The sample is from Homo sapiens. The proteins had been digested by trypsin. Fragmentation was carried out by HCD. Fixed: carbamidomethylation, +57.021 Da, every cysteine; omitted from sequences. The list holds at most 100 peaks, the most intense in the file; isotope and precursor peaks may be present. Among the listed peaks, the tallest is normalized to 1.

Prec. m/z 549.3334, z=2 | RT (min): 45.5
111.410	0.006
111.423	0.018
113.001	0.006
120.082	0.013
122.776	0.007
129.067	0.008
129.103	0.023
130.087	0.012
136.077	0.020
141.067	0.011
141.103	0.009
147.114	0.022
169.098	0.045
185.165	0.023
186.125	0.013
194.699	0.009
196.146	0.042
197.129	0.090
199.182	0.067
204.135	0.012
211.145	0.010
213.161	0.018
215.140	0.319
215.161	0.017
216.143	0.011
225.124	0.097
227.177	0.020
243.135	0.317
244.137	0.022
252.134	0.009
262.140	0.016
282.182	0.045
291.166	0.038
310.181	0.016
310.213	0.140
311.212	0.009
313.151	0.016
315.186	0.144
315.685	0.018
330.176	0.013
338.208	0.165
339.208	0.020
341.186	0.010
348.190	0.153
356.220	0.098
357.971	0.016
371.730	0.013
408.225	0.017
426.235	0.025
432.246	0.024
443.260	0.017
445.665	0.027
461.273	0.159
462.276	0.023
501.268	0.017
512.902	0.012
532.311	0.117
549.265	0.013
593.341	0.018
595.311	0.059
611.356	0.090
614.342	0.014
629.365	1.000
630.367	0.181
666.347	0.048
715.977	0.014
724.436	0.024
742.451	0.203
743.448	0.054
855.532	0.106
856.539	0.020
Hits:
1. Q[+0.9840]LILPALGSGK, very strong
Molecular formula: C50H88N12O15 | Share of listed intensity explained: 83% | Bonds covered: 9 of 10 | Species: Homo sapiens | Order not shown by the fragments: Q1-L2
Fragment assignments: 629.37 y7, 215.14 a2, 243.14 b2, 742.45 y8, 630.37 y7 13C, 338.21 b3-H2O, 461.27 y5, 348.19 y4, 315.19 y7 2+, 532.31 y6, 855.53 y9, 356.22 b3, 225.12 b2-H2O, 611.36 y7-H2O, 199.18 int LI-CO, 743.45 y8 13C, 169.10 int PA, 282.18 int LPA, 291.17 y3, 426.24 int PALGS, 724.44 y8-H2O, 129.10 y1-H2O, 462.28 y5 13C, 244.14 b2 13C, 147.11 y1, 227.18 int LI, 339.21 b3-H2O 13C, 856.54 y9 13C, 315.69 y7 2+ 13C, 443.26 y5-H2O, 371.73 y8 2+, 330.18 y4-H2O, 186.13 y2-H2O, 204.14 y2, 130.09 y1-NH3, 216.14 a2 13C, 211.15 int LP, 141.10 int PA-CO